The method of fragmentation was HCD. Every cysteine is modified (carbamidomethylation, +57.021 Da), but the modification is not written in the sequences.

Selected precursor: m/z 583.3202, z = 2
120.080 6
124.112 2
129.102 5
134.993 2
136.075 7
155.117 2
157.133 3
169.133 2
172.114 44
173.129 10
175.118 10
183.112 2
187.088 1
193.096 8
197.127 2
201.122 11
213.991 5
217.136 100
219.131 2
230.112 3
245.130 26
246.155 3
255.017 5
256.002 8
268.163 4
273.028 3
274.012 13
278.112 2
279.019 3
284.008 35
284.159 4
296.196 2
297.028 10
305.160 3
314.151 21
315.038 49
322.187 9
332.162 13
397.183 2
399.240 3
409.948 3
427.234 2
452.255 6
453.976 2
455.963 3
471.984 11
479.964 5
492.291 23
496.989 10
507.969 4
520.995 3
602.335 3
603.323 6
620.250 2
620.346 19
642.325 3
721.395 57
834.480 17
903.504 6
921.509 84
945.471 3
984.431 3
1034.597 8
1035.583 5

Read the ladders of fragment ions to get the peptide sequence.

The precursor at m/z 583.3202 with charge 2+ has a neutral mass of 1164.626 Da.

y ions read from the C-terminal end; the starting point is water plus a proton (19.018):
y1 175.118: +156.100 = R
y2 322.187: +147.069 = F
y4 492.291: +170.104 = a gap that fits A + V, or G + L/I (order open)
y5 620.346: +128.055 = Q
y6 721.395: +101.049 = T
y7 834.480: +113.085 = L/I
y8 921.509: +87.029 = S
y9 1034.597: +113.088 = L/I
From the last y ion to the intact peptide (MH+): 131.04 = M

The b-ion series, read from the N-terminus, with a start of 1.007 (one proton):
b2 245.130: +244.123 = a gap that fits F + P, or L/I + M (order open)
b3 332.162: +87.032 = S

That gives MLSLTQ(170.104 Da)FR; these steps do not settle the rest. L is written for L/I.

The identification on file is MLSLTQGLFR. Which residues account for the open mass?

GL weighs 170.106, for the gap of 170.104.
Whole peptide: calculated 1164.633 Da, measured 1164.626.

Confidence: 0.99
Fragment ions:
immonium F	120.080
internal LS-CO	173.129
y1	175.118
internal LS-H2O	183.112
internal LS	201.122
a2	217.136
internal TQ	230.112
b2	245.130
y2-NH3	305.160
b3-H2O	314.151
y2	322.187
b3	332.162
b4-H2O	427.234
y8-H2O++	452.255
y4	492.291
y5-NH3	603.323
y5	620.346
y6	721.395
y7	834.480
y8-H2O	903.504
y8	921.509
y9	1034.597